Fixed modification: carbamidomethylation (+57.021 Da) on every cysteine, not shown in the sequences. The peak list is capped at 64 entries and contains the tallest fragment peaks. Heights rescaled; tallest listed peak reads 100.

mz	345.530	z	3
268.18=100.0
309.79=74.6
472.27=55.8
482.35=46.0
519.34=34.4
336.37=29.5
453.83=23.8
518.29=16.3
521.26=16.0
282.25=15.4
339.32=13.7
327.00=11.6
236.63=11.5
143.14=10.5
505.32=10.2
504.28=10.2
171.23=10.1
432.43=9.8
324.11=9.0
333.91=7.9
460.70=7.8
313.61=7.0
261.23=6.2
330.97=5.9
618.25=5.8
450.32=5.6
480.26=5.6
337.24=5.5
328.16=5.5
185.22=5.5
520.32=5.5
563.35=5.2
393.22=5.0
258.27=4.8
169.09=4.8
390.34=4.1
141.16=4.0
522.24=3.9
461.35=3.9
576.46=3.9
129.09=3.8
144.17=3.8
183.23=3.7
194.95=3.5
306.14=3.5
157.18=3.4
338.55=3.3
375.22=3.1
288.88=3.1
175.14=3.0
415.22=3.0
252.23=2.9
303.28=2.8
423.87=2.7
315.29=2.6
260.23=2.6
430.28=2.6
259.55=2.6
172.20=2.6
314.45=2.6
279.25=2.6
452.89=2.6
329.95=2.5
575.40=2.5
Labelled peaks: y4 = 472.27, y9^2 = 482.35, y8^2 = 453.83, b6^2 = 282.25, y4^2 = 236.63, y2 = 261.23, b5 = 450.32, b6 = 563.35, y3 = 375.22
Possible identities: {"AGAHIIPNNK": "99%"}
Modifications: none
Chemical formula: C45H75N15O13
Theoretical neutral mass: 1033.5669 Da
Intensity explained: 25%
Backbone bonds with an ion: 6 of 9
Protein: Ribonuclease J 2 (rnj2, Q99UJ7)

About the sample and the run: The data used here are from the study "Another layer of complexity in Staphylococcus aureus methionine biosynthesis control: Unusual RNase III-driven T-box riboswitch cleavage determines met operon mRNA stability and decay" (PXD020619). Sample source (organism): Staphylococcus aureus subsp. aureus str. Newman. The enzyme used for digestion was trypsin. Fragmentation mode: CID. Expect fragment mass errors of up to 0.5 m/z.